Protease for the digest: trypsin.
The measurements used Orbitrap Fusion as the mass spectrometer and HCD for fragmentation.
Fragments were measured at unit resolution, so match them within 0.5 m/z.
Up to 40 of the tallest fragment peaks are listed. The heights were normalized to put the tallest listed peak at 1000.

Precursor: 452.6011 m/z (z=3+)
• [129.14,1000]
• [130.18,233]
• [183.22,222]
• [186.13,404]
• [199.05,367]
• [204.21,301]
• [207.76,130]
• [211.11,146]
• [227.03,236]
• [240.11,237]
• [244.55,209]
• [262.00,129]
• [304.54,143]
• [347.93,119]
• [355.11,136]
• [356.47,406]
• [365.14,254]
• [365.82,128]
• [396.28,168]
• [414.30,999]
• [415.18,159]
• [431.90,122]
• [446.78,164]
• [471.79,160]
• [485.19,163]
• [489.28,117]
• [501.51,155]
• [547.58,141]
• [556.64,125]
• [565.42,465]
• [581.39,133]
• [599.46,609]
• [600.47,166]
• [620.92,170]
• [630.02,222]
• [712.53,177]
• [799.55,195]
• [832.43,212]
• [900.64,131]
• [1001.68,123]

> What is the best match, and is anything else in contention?
  PEKTTSLGKPIGK - 99%

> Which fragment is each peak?
| m/z | ion |
|---|---|
| 129.14 | y1-H2O+ |
| 186.13 | y2-H2O+ |
| 199.05 | a2+ |
| 204.21 | y2+ |
| 207.76 | y4++ |
| 227.03 | b2+ |
| 355.11 | b3+ |
| 356.47 | y7++ |
| 396.28 | y4-H2O+ |
| 414.30 | y4+ |
| 415.18 | y4+ 13C |
| 446.78 | parent-H2O+++ |
| 471.79 | b9++ |
| 501.51 | y10++ |
| 565.42 | y11++ |
| 599.46 | y6+ |
| 600.47 | y6+ 13C |
| 620.92 | y12-H2O++ |
| 630.02 | y12++ |
| 712.53 | y7+ |
| 799.55 | y8+ |
| 900.64 | y9+ |
| 1001.68 | y10+ |

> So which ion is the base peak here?
mz=129.14; ion=y1-H2O+; description=the last residue (K), charge 1+ after loss of water